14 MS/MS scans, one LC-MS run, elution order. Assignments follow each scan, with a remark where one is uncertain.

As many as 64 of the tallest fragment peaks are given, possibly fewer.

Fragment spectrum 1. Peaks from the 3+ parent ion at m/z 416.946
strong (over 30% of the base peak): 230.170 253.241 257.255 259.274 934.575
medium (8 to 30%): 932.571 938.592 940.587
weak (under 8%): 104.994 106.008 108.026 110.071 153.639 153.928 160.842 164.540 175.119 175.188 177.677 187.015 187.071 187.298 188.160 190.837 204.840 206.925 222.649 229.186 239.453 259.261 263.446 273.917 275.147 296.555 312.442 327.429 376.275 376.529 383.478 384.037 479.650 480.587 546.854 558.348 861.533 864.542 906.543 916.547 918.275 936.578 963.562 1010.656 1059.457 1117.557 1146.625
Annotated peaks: none made
Sequence: no confident match
Neutral mass: 1247.816 Da

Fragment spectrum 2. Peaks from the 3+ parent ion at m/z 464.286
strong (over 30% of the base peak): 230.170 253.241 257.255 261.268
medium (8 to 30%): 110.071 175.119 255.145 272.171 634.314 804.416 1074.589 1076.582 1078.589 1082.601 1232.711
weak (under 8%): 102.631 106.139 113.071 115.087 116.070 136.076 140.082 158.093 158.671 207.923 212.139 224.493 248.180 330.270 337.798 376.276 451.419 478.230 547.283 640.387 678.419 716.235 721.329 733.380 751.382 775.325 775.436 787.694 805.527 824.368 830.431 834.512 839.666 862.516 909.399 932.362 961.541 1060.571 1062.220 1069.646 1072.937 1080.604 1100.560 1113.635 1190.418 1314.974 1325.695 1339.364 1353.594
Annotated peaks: y1 (175.119), y2 (272.171), y5 (547.283), y6 (634.314), y7 (733.380), y8 (804.416), y1-NH3 (158.093), y2-NH3 (255.145), cleaved tag (230.170)
Sequence: [TMT6plex]-K[TMT6plex]AVSSSTPR
How sure: 0.90
Mods: a TMT 6/10/11-plex tag on the N-terminus and a TMT 6/10/11-plex tag on K1; Neutral mass: 1389.836 Da; Residues the ladder does not order: S5-T7

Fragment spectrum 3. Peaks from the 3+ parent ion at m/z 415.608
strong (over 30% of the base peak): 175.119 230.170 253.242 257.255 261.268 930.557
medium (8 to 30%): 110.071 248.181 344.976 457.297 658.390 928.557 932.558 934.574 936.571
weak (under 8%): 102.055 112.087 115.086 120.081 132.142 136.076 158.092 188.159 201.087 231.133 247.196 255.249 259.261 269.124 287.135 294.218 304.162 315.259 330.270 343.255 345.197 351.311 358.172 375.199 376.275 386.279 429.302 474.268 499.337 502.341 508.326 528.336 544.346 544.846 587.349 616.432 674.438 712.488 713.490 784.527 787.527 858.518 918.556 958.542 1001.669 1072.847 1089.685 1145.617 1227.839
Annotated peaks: y1 (175.119), y2 (304.162), y3 (375.199), y4 (474.268), y5 (587.349), y6 (658.390), b1++ (294.218), b3++ (386.279), y1-NH3 (158.092), y2-NH3 (287.135), y3-NH3 (358.172), imm E (102.055), imm R-NH3 (112.087), cleaved tag (230.170)
Sequence: [TMT6plex]-K[TMT6plex]ALVAER
How sure: 0.90
Mods: a TMT 6/10/11-plex tag on the N-terminus and a TMT 6/10/11-plex tag on K1; Neutral mass: 1243.802 Da; Residues the ladder does not order: none

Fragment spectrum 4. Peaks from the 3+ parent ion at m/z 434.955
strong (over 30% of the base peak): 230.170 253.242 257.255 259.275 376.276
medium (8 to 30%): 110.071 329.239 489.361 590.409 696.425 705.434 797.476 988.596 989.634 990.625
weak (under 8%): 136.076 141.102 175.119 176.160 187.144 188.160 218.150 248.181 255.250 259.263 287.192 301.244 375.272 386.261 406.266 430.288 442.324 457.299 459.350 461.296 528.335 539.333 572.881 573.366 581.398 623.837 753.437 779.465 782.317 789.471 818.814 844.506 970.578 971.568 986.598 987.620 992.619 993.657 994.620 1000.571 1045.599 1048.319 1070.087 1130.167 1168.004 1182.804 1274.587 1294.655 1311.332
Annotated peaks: y1 (376.276), y2 (489.361), y3 (590.409), y4 (705.434), b1 (329.239), b2 (442.324), y3-NH3++ (287.192), y5-NH3 (844.506), b3-NH3 (581.398), b4-NH3 (696.425), b5-NH3 (797.476), a1 (301.244), cleaved tag (230.170)
Sequence: [TMT6plex]-VIRDTIK[TMT6plex]
How sure: 0.95
Mods: a TMT 6/10/11-plex tag on the N-terminus and a TMT 6/10/11-plex tag on K7; Neutral mass: 1301.843 Da; Residues the ladder does not order: none

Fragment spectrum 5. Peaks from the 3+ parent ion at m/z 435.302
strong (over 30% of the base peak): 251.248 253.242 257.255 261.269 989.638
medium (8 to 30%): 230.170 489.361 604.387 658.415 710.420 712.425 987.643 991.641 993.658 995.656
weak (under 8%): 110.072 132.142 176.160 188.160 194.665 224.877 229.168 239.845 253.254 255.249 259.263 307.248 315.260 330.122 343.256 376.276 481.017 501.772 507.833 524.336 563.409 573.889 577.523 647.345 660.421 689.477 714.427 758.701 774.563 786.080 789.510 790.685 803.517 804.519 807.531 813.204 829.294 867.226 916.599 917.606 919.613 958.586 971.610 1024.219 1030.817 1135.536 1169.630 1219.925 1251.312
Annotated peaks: none made
Sequence: unknown
Neutral mass: 1302.884 Da

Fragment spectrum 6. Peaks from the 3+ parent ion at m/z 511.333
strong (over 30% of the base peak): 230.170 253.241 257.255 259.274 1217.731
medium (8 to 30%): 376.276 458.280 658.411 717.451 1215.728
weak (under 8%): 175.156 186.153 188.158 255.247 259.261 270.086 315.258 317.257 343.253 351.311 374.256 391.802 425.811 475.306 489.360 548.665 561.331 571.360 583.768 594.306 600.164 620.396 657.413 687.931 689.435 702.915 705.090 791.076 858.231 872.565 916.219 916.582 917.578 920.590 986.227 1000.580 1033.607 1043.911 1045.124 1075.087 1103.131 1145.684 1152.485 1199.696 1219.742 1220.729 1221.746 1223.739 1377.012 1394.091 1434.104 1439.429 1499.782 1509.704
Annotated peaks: y1 (376.276), y2 (489.360), y3 (620.396), y4 (717.451), b1 (343.253), b2 (458.280), a1 (315.258), cleaved tag (230.170)
Sequence: [TMT6plex]-IDK[TMT6plex]PMLK[TMT6plex]
How sure: 0.90
Mods: a TMT 6/10/11-plex tag on the N-terminus, a TMT 6/10/11-plex tag on K3 and a TMT 6/10/11-plex tag on K7; Neutral mass: 1530.977 Da; Residues the ladder does not order: none

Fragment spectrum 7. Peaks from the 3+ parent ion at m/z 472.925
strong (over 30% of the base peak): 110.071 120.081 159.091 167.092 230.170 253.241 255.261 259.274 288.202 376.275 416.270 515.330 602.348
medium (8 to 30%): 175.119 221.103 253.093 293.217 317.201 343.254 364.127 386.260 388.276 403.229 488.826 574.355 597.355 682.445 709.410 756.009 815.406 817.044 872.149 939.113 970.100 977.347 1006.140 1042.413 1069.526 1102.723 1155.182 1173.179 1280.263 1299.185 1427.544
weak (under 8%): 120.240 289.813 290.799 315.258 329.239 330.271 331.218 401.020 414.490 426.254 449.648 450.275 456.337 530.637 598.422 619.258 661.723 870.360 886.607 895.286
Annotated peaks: y1 (175.119), y2 (288.202), y3 (403.229), y6 (815.406), b1 (317.201), b2 (416.270), b3 (602.348), a2 (388.276), a3 (574.355), imm H (110.071), imm F (120.081), imm W (159.091), cleaved tag (230.170)
Sequence: [TMT6plex]-SVWFQHDLR
How sure: 0.65
Other contenders: another sequence or form (confidence 0.35)
Neutral mass: 1415.753 Da

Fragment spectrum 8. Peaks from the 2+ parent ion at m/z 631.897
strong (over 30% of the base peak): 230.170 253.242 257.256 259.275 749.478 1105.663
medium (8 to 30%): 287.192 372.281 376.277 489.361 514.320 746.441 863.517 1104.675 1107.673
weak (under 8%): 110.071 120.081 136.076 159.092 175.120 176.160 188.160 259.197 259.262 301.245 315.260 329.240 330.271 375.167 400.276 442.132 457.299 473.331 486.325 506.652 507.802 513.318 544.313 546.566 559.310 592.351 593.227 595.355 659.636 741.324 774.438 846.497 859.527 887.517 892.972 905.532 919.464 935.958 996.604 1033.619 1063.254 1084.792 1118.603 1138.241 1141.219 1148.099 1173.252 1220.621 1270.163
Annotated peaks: y1 (376.277), y2 (489.361), y4 (749.478), y5 (863.517), b1 (287.192), b2 (400.276), b3 (514.320), b5 (774.438), b6 (887.517), y5-NH3 (846.497), a1 (259.197), a2 (372.281), a3 (486.325), a5 (746.441), a6 (859.527), int(NPY) (375.167), imm Y (136.076), cleaved tag (230.170)
Sequence: [TMT6plex]-GINPYIK[TMT6plex]
How sure: 0.40
Other contenders: another sequence or form (confidence 0.60)
Neutral mass: 1261.779 Da

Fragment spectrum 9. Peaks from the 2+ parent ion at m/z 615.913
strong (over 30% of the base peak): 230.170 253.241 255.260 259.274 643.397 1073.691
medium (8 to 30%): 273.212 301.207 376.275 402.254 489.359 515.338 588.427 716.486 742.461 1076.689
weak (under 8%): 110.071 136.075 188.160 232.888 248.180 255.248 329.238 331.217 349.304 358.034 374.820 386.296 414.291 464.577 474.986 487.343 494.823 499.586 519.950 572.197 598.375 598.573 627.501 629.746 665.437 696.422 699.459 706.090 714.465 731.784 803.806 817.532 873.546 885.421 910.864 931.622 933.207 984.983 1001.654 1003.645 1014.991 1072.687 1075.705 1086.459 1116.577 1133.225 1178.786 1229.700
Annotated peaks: y1 (376.275), y2 (489.359), y3 (588.427), y4 (716.486), y5 (817.532), b1 (301.207), b2 (414.291), b3 (515.338), b4 (643.397), b5 (742.461), y4-NH3 (699.459), a1 (273.212), a2 (386.296), a3 (487.343), a5 (714.465), cleaved tag (230.170)
Sequence: [TMT6plex]-ALTQVIK[TMT6plex]
How sure: 0.85
Other contenders: another sequence or form (confidence 0.15)
Mods: a TMT 6/10/11-plex tag on the N-terminus and a TMT 6/10/11-plex tag on K7; Neutral mass: 1229.811 Da; Residues the ladder does not order: none

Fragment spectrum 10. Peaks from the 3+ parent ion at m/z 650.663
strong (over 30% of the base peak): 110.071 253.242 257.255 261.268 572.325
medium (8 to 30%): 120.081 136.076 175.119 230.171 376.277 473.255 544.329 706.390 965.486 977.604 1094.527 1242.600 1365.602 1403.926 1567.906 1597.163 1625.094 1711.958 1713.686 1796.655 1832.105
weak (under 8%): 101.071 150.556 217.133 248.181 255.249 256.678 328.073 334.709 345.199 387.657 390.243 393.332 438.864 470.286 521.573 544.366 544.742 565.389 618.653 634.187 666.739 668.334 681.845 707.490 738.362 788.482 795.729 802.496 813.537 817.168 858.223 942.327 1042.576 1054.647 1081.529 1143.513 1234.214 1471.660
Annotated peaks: y1 (175.119), y6 (706.390), y8 (965.486), y9 (1094.527), b1 (345.199), b2 (473.255), b3 (572.325), a3 (544.329), imm Q (101.071), imm H (110.071), imm F (120.081), cleaved tag (230.171)
Sequence: [TMT6plex]-DQVHFEVC[Carbamidomethyl]PFSSIR
How sure: 0.85
Other contenders: another sequence or form (confidence 0.15)
Mods: a TMT 6/10/11-plex tag on the N-terminus and carbamidomethylation on C8; Neutral mass: 1948.967 Da; Residues the ladder does not order: H4-F5, V7-C8, P9-I13

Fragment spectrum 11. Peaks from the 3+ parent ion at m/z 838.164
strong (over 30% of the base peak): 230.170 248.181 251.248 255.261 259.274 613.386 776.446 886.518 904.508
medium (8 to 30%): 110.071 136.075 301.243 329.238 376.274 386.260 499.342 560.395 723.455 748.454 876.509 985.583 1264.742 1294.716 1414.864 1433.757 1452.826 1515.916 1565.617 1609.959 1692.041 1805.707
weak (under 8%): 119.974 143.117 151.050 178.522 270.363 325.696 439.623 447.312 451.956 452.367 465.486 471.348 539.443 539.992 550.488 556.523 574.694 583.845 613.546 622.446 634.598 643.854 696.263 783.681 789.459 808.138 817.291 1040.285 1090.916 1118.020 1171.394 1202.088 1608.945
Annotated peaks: none made
Sequence: no confident match
Neutral mass: 2511.470 Da

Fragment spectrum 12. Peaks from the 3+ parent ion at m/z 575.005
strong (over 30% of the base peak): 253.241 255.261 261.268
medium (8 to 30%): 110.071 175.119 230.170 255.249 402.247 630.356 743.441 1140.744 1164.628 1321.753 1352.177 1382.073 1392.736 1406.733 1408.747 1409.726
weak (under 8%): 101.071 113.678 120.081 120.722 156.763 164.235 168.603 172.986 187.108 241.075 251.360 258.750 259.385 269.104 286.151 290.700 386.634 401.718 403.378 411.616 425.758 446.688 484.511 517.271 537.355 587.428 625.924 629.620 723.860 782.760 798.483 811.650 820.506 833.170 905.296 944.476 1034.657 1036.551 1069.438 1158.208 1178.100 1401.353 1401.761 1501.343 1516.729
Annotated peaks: y1 (175.119), y3 (402.247), y4 (517.271), y5 (630.356), y6 (743.441), b1 (587.428), b7 (1321.753), y2-NH3 (286.151), imm Q (101.071), imm F (120.081), cleaved tag (230.170)
Sequence: [TMT6plex]-K[TMT6plex]MFDILDVQR
How sure: 0.90
Mods: a TMT 6/10/11-plex tag on the N-terminus and a TMT 6/10/11-plex tag on K1; Neutral mass: 1721.993 Da; Residues the ladder does not order: M2-D4, V8-Q9

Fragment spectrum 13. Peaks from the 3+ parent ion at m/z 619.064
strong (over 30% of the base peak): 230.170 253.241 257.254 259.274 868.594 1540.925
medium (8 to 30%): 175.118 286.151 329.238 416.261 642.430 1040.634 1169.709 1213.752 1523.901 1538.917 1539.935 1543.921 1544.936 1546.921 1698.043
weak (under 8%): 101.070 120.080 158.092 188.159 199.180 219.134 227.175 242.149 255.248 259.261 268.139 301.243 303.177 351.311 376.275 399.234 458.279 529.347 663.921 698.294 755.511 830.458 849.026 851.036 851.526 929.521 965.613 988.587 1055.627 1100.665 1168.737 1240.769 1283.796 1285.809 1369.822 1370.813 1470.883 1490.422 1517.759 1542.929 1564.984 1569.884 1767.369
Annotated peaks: y1 (175.118), y2 (303.177), y3 (416.261), y4 (529.347), y5 (642.430), y6 (755.511), y7 (868.594), y9 (1040.634), b1 (329.238), b2 (458.279), b6 (1100.665), b7 (1213.752), b8++ (663.921), y1-NH3 (158.092), y2-NH3 (286.151), y3-NH3 (399.234), y8-H2O (965.613), a1 (301.243), imm Q (101.070), cleaved tag (230.170)
Sequence: [TMT6plex]-VEK[TMT6plex]GDLLLLIQR
How sure: 0.99
Mods: a TMT 6/10/11-plex tag on the N-terminus and a TMT 6/10/11-plex tag on K3; Neutral mass: 1854.170 Da; Residues the ladder does not order: G4-D5

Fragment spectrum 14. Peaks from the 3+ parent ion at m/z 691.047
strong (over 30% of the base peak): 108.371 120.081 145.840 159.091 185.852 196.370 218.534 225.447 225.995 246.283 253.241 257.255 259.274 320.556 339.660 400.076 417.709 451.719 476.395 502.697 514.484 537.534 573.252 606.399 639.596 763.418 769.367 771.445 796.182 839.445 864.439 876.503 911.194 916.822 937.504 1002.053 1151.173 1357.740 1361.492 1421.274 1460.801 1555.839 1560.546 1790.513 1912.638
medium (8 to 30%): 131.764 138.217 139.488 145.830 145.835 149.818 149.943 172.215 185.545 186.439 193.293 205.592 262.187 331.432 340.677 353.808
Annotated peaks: y5 (839.445), b5 (763.418), b6 (876.503), imm F (120.081), imm W (159.091)
Sequence: [TMT6plex]-EAVYAIWGLSFDNK[TMT6plex]
How sure: 0.45
Other contenders: another sequence or form (confidence 0.55)
Neutral mass: 2070.119 Da

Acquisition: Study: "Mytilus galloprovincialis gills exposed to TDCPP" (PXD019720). The sample comes from Mytilus galloprovincialis. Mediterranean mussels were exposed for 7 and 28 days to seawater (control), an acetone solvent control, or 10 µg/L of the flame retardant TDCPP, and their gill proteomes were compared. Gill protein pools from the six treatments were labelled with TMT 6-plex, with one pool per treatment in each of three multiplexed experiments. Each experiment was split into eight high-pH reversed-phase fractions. Conditions of this sample: run type: fraction series; material: gills; mixed conditions: control, solvent control (acetone) and TDCPP 10 µg/L at 7 and 28 days; extract: high pH reversed-phase peptide fraction; fraction: fraction 7. Proteolysis: trypsin. MS/MS acquired on LTQ Orbitrap Elite.